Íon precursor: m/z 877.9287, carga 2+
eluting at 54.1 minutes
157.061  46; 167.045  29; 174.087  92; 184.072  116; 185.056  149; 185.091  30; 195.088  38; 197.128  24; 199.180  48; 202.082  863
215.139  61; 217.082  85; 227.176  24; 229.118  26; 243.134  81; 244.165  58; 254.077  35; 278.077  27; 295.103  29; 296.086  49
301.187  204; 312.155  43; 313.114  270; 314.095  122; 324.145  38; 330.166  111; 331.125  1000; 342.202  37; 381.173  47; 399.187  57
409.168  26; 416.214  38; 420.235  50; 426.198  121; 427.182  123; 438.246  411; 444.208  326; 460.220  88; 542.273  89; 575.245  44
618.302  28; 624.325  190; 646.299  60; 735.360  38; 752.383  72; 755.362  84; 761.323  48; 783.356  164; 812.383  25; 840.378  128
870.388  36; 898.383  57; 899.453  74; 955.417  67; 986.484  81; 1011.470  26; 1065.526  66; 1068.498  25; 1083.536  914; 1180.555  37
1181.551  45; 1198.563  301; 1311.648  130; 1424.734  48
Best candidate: NSELIDPSFQWHGPK, 0.99
Mods: none | Molecular formula: C80H115N21O24 | Explained intensity: 88% | Bond coverage: 12 of 14 | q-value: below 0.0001 | Measured neutral mass: 1753.843 Da
Peak assignments: 331.125 -> b3, 1083.536 -> y9, 202.082 -> b2, 438.246 -> y4, 444.208 -> b4, 1198.563 -> y10, 313.114 -> b3-H2O, 301.187 -> y3, 624.325 -> y5, 783.356 -> int PSFQWH, 185.056 -> b2-NH3, 1311.648 -> y11, 427.182 -> b4-NH3, 314.095 -> b3-NH3, 426.198 -> b4-H2O, 184.072 -> b2-H2O, 330.166 -> int SEL, 174.087 -> a2, 542.273 -> y9^2+, 460.220 -> int PSFQ, 217.082 -> int SE, 243.134 -> int EL, 986.484 -> y8, 899.453 -> y7, 752.383 -> y6, 1065.526 -> y9-H2O, 215.139 -> int EL-CO, 646.299 -> int PSFQW, 244.165 -> y2, 420.235 -> y4-H2O, 199.180 -> int LI-CO, 1424.734 -> y12, 1181.551 -> y10-H2O 13C, 312.155 -> int SEL-H2O, 324.145 -> int WH, 195.088 -> int HG, 416.214 -> a4, 735.360 -> y6-NH3, 1180.555 -> y10-H2O, 342.202 -> int LID, 185.091 -> int PS, 229.118 -> int ID, 227.176 -> int LI

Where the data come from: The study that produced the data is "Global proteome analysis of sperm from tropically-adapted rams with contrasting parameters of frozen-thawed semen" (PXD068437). The origin of the sample is Ovis aries. Recorded for this sample: strain: hair sheep. Proteolysis was carried out with trypsin. What were the spectra measured on? Q Exactive Plus.